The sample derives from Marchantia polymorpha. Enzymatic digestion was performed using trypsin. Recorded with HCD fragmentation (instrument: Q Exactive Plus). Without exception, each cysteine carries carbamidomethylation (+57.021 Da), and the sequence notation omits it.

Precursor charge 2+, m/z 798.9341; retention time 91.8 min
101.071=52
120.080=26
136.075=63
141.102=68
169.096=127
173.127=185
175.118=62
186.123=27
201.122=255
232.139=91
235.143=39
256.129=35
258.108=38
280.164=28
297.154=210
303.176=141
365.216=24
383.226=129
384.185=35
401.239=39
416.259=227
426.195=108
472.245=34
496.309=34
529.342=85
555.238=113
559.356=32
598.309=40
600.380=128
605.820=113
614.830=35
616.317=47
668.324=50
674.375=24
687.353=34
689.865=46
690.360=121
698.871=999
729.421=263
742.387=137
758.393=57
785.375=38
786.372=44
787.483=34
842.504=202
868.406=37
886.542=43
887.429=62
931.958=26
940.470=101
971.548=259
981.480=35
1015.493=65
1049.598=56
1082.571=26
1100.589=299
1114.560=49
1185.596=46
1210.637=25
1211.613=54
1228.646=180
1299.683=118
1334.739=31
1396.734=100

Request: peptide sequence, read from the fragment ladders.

For the precursor at m/z 798.9341 in charge state 2+, the neutral mass is 1595.854 Da.

Beginning at water plus a proton (19.018), read the y ions from the C-terminus:
y1 175.118: +156.100 = R
y2 232.139: +57.021 = G
y3 303.176: +71.037 = A
y4 416.259: +113.083 = L/I
y5 529.342: +113.083 = L/I
y6 600.380: +71.038 = A
y7 729.421: +129.041 = E
y8 842.504: +113.083 = L/I
y9 971.548: +129.044 = E
y10 1100.589: +129.041 = E
y11 1228.646: +128.057 = Q
y12 1299.683: +71.037 = A
y13 1396.734: +97.051 = P
From the final y ion to the full peptide (MH+): 200.13 = maybe L/I + S, or T + V; order not shown

Combined: {200.13}PAQEELEALLAGR. These steps give only the mass of each gap. Read L as L or I.

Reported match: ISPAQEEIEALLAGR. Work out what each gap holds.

200.13 Da is IS, whose residues add up to 200.116.
Its calculated mass is 1595.852 Da, and the precursor gives 1595.854.

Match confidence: 0.99
Fragment matches: 175.118 = y1, 232.139 = y2, 303.176 = y3, 416.259 = y4, 529.342 = y5, 600.380 = y6, 729.421 = y7, 365.216 = y7²⁺, 842.504 = y8, 971.548 = y9, 1100.589 = y10, 1228.646 = y11, 614.830 = y11²⁺, 1299.683 = y12, 1396.734 = y13, 698.871 = y13²⁺, 742.387 = y14²⁺, 201.122 = b2, 1082.571 = y10-H2O, 1210.637 = y11-H2O, 1211.613 = y11-NH3, 605.820 = y11-H2O²⁺, 689.865 = y13-H2O²⁺, 690.360 = y13-NH3²⁺, 280.164 = b3-H2O, 173.127 = a2, 141.102 = int. PA-CO, 169.096 = int. PA, 256.129 = int. SPA, 258.108 = int. QE, 297.154 = int. PAQ, 384.185 = int. SPAQ, 426.195 = int. PAQE, 555.238 = int. PAQEE, 668.324 = int. PAQEEI, 101.071 = Imm-Q